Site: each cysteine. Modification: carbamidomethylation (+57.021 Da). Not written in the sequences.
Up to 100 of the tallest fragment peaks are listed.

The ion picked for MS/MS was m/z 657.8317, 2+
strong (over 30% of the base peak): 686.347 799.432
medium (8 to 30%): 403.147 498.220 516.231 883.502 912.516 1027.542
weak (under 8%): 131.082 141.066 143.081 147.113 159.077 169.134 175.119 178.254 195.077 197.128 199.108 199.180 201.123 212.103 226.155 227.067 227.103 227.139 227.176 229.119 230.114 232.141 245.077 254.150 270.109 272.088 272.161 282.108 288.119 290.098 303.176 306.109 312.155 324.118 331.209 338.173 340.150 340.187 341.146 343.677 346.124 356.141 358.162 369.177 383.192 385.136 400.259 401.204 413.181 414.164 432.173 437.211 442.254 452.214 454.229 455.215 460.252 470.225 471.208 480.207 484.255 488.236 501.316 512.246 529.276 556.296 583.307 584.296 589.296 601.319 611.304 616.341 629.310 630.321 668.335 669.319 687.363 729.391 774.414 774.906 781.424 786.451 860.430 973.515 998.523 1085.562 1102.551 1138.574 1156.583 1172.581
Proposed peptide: GTEDILPEEVGR
Match confidence: 0.99
Modified residues: none | Elemental formula: C55H91N15O22 | Calculated mass: 1313.6463 Da | Cleavages seen: 10 of 11 | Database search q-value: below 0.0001
Annotated peaks: {"131.082": "a(2)", "141.066": "b(2)-H2O", "159.077": "b(2)", "175.119": "y(1)", "199.108": "internal PE-CO", "199.180": "internal IL-CO", "201.123": "internal DI-CO", "227.067": "internal ED-H2O", "227.103": "internal PE", "227.176": "internal IL", "229.119": "internal DI", "232.141": "y(2)", "245.077": "internal ED", "270.109": "b(3)-H2O", "288.119": "b(3)", "331.209": "y(3)", "340.150": "internal EDI-H2O", "340.187": "internal LPE", "343.677": "y(6)^2", "346.124": "internal TED", "358.162": "internal EDI", "385.136": "b(4)-H2O", "403.147": "b(4)", "455.215": "internal PEEV", "460.252": "y(4)", "488.236": "a(5)", "498.220": "b(5)-H2O", "516.231": "b(5)", "589.296": "y(5)", "601.319": "a(6)", "611.304": "b(6)-H2O", "629.310": "b(6)", "668.335": "y(6)-H2O", "669.319": "y(6)-NH3", "686.347": "y(6)", "781.424": "y(7)-H2O", "799.432": "y(7)", "912.516": "y(8)", "1027.542": "y(9)", "1138.574": "y(10)-H2O", "1156.583": "y(10)"}

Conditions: Sample organism: Moorella thermoacetica ATCC 39073. Proteins extracted with 1% SDS and 8 M urea, sonicated, trypsin digested, C18 spin column cleanup; EASY-nano-LC 1200 coupled to Orbitrap Fusion Lumos, DDA, label-free. The proteins had been digested by trypsin. Instrument: Orbitrap Fusion Lumos (fragmentation by HCD).